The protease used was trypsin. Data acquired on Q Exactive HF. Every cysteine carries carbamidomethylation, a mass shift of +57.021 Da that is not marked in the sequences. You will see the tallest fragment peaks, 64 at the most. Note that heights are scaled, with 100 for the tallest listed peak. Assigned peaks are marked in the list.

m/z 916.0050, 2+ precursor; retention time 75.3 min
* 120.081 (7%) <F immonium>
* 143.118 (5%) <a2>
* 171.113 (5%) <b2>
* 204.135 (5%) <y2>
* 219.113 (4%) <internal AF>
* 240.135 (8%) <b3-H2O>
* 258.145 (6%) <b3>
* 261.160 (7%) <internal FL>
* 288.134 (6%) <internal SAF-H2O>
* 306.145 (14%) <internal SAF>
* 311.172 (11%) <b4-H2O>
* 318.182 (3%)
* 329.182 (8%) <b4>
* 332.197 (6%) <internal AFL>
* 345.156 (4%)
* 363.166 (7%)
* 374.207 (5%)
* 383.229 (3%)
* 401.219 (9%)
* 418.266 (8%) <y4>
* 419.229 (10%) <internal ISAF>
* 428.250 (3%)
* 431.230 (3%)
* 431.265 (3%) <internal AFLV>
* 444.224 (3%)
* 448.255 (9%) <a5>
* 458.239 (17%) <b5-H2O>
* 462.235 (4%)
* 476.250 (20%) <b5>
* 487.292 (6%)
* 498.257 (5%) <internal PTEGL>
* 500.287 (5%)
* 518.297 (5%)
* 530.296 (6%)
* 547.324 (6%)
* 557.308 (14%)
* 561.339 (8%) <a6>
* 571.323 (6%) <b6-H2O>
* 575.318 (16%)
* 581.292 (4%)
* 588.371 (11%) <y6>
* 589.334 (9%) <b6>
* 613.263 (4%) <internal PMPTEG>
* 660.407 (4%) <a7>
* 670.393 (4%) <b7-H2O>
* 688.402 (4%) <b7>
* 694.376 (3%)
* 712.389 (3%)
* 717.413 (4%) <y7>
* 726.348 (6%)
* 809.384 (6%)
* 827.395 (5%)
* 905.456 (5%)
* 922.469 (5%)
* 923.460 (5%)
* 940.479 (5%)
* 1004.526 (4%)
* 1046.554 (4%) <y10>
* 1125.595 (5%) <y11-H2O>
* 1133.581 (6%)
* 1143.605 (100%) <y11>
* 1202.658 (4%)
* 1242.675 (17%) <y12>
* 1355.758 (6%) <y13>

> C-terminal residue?
The residue is lysine (K).

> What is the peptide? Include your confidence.
GISAFLVPMPTEGLTLGK (secure, 99%)

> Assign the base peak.
m/z 1143.605: y11, the last 11 residues (PMPTEGLTLGK), charge 1+.

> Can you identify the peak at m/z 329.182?
It is b4 at m/z 329.182: the first 4 residues (GISA), charge 1+.

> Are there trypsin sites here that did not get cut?
Count: 0.